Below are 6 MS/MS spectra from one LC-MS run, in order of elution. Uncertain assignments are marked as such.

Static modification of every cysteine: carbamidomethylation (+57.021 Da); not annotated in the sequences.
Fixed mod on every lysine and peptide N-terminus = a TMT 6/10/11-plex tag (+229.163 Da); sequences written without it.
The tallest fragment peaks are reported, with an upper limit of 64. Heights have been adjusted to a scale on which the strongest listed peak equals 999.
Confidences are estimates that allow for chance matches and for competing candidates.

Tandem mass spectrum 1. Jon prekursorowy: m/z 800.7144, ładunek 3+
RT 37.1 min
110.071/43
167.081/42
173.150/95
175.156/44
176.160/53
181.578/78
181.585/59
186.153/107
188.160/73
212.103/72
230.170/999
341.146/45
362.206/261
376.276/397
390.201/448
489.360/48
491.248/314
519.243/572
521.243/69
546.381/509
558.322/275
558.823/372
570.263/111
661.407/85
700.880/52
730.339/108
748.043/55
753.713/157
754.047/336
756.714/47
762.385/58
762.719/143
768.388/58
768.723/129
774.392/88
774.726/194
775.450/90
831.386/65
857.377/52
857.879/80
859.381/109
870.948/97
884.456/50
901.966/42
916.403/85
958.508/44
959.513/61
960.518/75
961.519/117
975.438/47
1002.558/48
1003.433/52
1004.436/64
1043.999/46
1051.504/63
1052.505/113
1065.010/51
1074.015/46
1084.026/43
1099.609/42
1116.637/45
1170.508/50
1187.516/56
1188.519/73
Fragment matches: 376.276 (y1 +K); 489.360 (y2 +I); 546.381 (y3 +G); 661.407 (y4 +D); 775.450 (y5 +N); 558.322 (y8 2+ +PSR); 390.201 (b1 +C); 519.243 (b2 +E); 730.339 (b4 +PN); 859.381 (b5 +E); 916.403 (b6 +G); 1003.433 (b7 +S); 1187.516 (b9-H3PO4); 362.206 (a1); 491.248 (a2); 831.386 (a5); 975.438 (a7); 212.103 (int PN); 341.146 (int EPN); 570.263 (int PSRND); 230.170 (tag ion); 558.823 (y8 2+ isotope); 1004.436 (b7 isotope); 1188.519 (b9-H3PO4 isotope)
Peptide candidates: {"CEPNEGSTT[+79.9663]PSRNDGIK": "weak, 60%", "CEPNEGST[+79.9663]TPSRNDGIK": "very weak, 30%"}
Protein: SNF2 helicase, putative (PF3D7_0624600, C6KT82); Protein positions: 1799-1815; Protein's organism: Plasmodium falciparum

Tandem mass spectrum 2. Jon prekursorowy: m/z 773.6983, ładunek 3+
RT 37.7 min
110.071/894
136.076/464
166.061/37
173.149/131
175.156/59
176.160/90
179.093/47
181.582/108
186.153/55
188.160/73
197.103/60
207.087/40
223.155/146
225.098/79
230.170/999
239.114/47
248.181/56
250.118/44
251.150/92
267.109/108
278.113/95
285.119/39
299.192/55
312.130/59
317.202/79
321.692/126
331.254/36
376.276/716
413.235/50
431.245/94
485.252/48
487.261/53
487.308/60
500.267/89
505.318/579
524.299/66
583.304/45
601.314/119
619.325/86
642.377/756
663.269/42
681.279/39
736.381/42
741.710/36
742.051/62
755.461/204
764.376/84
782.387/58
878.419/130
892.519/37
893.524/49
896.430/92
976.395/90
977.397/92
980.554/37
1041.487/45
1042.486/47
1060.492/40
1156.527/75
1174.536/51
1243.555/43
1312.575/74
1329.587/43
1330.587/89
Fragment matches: 376.276 (y1 +K); 505.318 (y2 +E); 642.377 (y3 +H); 321.692 (y3 2+); 755.461 (y4 +I); 892.519 (y5 +H); 317.202 (b1 +S); 431.245 (b2 +N); 976.395 (b6); 487.308 (y2-H2O); 413.235 (b2-H2O); 500.267 (b3-H3PO4); 601.314 (b4-H3PO4); 681.279 (b4-H2O); 764.376 (b5-H3PO4); 878.419 (b6-H3PO4); 1041.487 (b7-H3PO4); 1329.587 (b10-H3PO4); 197.103 (int SH-CO); 207.087 (int SH-H2O); 223.155 (int HI-CO); 225.098 (int SH); 239.114 (int HE-CO); 250.118 (int YN-CO); 251.150 (int HI); 267.109 (int HE); 278.113 (int YN); 312.130 (int SSH); 110.071 (imm H); 136.076 (imm Y); 230.170 (tag ion); 977.397 (b6 isotope); 1042.486 (b7-H3PO4 isotope)
Peptide candidates: {"SNS[+79.9663]TYNYNSSHIHEK": "moderate, 65%", "SNSTYNYNS[+79.9663]SHIHEK": "very weak, 15%", "SNST[+79.9663]YNYNSSHIHEK": "very weak, 10%", "SNSTYNYNSS[+79.9663]HIHEK": "very weak, 5%"}
Protein: Multidrug resistance-associated protein 1 (PF3D7_0112200, Q9U0N4); Protein positions: 611-625; Protein's organism: Plasmodium falciparum

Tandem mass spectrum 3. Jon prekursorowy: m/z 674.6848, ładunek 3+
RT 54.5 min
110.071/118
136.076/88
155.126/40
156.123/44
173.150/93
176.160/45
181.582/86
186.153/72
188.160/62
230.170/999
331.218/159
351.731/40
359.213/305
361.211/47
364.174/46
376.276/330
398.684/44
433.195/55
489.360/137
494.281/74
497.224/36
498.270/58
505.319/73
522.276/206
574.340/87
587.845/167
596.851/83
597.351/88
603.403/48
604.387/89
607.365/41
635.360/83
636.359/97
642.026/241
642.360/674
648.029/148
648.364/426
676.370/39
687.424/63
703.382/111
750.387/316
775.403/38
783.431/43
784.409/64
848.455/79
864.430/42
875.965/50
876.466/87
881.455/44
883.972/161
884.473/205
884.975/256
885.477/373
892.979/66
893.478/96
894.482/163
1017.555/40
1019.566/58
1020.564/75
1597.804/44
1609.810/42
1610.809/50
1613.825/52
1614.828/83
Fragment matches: 376.276 (y1 +K); 505.319 (y2 +E); 359.213 (b1 +E); 522.276 (b2 +Y); 635.360 (b3 +I); 750.387 (b4 +D); 864.430 (b5 +N); 574.340 (y3-H3PO4); 703.382 (y4-H3PO4); 587.845 (y6-H3PO4 2+); 783.431 (y9-H3PO4 2+); 331.218 (a1); 494.281 (a2); 607.365 (a3); 642.026 (prec-H3PO4 3+); 136.076 (imm Y); 230.170 (tag ion)
Peptide candidates: {"EYIDNKES[+79.9663]EK": "very strong, 99%"}
Molecular formula: C77[13C]12H144N16[15N]3O31P; Matched intensity: 41%; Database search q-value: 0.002; Protein: Uncharacterized protein (PF3D7_0318500, O77372); Protein positions: 577-586; Protein's organism: Plasmodium falciparum

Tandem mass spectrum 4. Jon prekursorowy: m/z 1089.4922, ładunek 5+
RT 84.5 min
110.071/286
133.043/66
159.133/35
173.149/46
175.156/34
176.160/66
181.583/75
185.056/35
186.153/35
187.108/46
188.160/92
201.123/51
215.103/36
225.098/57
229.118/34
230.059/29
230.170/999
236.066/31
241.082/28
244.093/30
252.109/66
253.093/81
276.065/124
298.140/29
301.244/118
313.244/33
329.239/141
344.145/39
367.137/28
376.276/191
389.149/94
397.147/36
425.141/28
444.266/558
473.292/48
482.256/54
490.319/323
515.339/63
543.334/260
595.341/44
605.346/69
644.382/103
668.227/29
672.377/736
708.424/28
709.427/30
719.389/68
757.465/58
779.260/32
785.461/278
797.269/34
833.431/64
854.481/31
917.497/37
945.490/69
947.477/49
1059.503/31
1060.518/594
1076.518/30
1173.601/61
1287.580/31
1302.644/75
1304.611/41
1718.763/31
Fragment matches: 376.276 (y1 +K); 490.319 (y2 +N); 605.346 (y3 +D); 719.389 (y4 +N); 833.431 (y5 +N); 947.477 (y6 +N); 1076.518 (y7 +E); 1304.611 (y9 +NN); 329.239 (b1 +V); 444.266 (b2 +D); 543.334 (b3 +V); 672.377 (b4 +E); 785.461 (b5 +L); 945.490 (b6 +C); 1060.518 (b7 +D); 1173.601 (b8 +I); 1302.644 (b9 +E); 1718.763 (b13); 473.292 (y2-NH3); 1287.580 (y9-NH3); 301.244 (a1); 515.339 (a3); 644.382 (a4); 757.465 (a5); 917.497 (a6); 187.108 (int DV-CO); 201.123 (int VE-CO); 215.103 (int DV); 225.098 (int DH-CO); 229.118 (int VE); 244.093 (int NE); 252.109 (int HN); 253.093 (int DH); 276.065 (int CD); 344.145 (int DVE); 367.137 (int DHN); 389.149 (int LCD); 425.141 (int GDDH); 110.071 (imm H); 133.043 (imm C(cam)); 230.170 (tag ion)
Peptide candidates: {"VDVELCDIEEGDDHNEEANDEVEEKS[+79.9663]KEDNNENNNDNK": "strong, 90%"}
Molecular formula: C206[13C]16H349N56[15N]4O94PS; Matched intensity: 87%; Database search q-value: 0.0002; Protein: threonine--tRNA ligase (PF3D7_1126000, Q8IIA4); Protein positions: 254-291; Protein's organism: Plasmodium falciparum

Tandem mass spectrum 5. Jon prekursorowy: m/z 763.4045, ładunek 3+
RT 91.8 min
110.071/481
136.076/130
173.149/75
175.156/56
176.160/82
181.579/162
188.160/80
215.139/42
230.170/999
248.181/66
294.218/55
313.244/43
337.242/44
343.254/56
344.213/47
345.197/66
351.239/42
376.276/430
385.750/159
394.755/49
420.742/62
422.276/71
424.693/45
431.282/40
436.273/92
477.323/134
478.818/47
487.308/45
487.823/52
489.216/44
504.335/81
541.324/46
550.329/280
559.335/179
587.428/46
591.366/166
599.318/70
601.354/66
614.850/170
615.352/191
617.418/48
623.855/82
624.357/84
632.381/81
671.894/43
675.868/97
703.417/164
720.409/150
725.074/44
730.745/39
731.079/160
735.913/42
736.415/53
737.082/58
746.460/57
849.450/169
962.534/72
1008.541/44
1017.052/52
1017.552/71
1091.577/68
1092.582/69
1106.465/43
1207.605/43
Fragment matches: 376.276 (y1 +K); 477.323 (y2 +T); 591.366 (y3 +N); 720.409 (y4 +E); 849.450 (y5 +E); 962.534 (y6 +I); 1091.577 (y7 +E); 587.428 (b1 +K); 294.218 (b1 2+); 351.239 (b2 2+ +N); 599.318 (b6 2+); 385.750 (b3-H3PO4 2+); 436.273 (b4-H3PO4 2+); 550.329 (b6-H3PO4 2+); 614.850 (b7-H3PO4 2+); 735.913 (b9-H3PO4 2+); 730.745 (prec-H3PO4 3+); 230.170 (tag ion); 615.352 (b7-H3PO4 2+ isotope); 736.415 (b9-H3PO4 2+ isotope); 1092.582 (y7 isotope)
Peptide candidates: {"KNS[+79.9663]TLDEIEENTK": "moderate, 75%", "KNST[+79.9663]LDEIEENTK": "very weak, 20%"}
Protein: Splicing factor 3B subunit 2, putative (PF3D7_1461600, Q8IKL7); Protein positions: 43-55; Protein's organism: Plasmodium falciparum

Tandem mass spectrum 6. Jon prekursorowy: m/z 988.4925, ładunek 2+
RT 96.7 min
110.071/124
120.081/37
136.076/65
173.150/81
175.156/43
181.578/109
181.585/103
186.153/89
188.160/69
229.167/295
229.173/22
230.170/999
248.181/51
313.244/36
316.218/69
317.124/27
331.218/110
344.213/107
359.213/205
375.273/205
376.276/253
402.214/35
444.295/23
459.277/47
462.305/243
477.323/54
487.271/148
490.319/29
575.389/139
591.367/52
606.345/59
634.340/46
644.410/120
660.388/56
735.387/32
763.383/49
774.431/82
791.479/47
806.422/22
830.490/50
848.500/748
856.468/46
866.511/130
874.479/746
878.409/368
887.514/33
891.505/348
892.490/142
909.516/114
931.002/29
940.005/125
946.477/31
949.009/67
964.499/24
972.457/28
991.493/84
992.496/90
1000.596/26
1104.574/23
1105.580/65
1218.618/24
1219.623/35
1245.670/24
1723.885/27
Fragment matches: 376.276 (y1 +K); 477.323 (y2 +T); 591.367 (y3 +N); 359.213 (b1 +E); 487.271 (b2 +Q); 634.340 (b3 +F); 763.383 (b4 +E); 878.409 (b5 +D); 991.493 (b6 +I); 1104.574 (b7 +I); 1218.618 (b8 +N); 660.388 (y4-H3PO4); 774.431 (y5-H3PO4); 887.514 (y6-H3PO4); 1000.596 (y7-H3PO4); 331.218 (a1); 459.277 (a2); 606.345 (a3); 735.387 (a4); 120.081 (imm F); 230.170 (tag ion); 992.496 (b6 isotope); 1219.623 (b8 isotope)
Peptide candidates: {"EQFEDIINS[+79.9663]NTK": "very strong, 99%"}
Molecular formula: C77[13C]8H137N18[15N]2O31P; Matched intensity: 37%; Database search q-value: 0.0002; Protein: Uncharacterized protein (PF3D7_1021700, Q8IJI6); Protein positions: 2093-2104; Protein's organism: Plasmodium falciparum

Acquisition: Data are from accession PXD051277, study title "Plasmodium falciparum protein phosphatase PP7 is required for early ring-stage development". Organism of origin: Plasmodium falciparum 3D7. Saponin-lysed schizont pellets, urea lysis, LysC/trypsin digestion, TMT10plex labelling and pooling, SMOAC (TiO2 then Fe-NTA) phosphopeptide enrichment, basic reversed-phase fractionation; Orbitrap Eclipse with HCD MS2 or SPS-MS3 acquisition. Recorded for this sample: strain: 3D7 DiCre PP7-HA:loxP; material: schizonts (saponin-lysed parasite pellet); medium: RPMI 1640 with Albumax II in human erythrocytes; extract: SMOAC phosphopeptide enrichment, basic reversed-phase fractionation; tmt channels: vehicle (DMSO) vs rapamycin-induced PP7 disruption, 5 each; fraction: fraction 4. The protease used was trypsin. The mass spectrometer used was Orbitrap Eclipse, with HCD as the fragmentation method.